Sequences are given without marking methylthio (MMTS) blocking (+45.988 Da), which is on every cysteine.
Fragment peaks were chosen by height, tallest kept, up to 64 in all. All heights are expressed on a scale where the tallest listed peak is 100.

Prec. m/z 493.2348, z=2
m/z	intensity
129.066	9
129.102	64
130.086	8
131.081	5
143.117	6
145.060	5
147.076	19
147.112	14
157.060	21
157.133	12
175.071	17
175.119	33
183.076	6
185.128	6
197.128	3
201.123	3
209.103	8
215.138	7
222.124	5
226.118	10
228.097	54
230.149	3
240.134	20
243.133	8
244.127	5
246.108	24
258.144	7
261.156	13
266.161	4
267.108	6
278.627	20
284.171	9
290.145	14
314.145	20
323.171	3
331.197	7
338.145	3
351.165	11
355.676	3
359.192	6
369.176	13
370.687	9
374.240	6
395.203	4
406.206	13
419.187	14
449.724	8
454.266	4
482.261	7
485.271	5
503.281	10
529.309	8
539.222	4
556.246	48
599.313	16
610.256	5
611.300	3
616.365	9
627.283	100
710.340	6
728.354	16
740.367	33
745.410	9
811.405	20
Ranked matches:
1. SSAIAHEDR 90%
Mods: none; Molecular formula: C39H64N14O16; Intensity explained: 60%; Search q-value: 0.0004; Measured neutral mass: 984.455 Da; Stretches of unproven order: none
What each peak is:
a2 147.076
b2-H2O 157.060
internal AI-CO 157.133
b2 175.071
y1 175.119
internal AI 185.128
internal AH 209.103
b3-H2O 228.097
b3 246.108
internal HE 267.108
y4++ 278.627
y2 290.145
y5++ 314.145
a4 331.197
internal AHE 338.145
b4 359.192
y6++ 370.687
y7++ 406.206
y3 419.187
y8++ 449.724
y4-NH3 539.222
y4 556.246
y5-NH3 610.256
y5 627.283
y6 740.367
y7 811.405

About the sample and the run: The origin of the sample is Marchantia polymorpha. Enzymatic digestion was performed using trypsin. MS/MS on Orbitrap Exploris 480, fragmentation by HCD.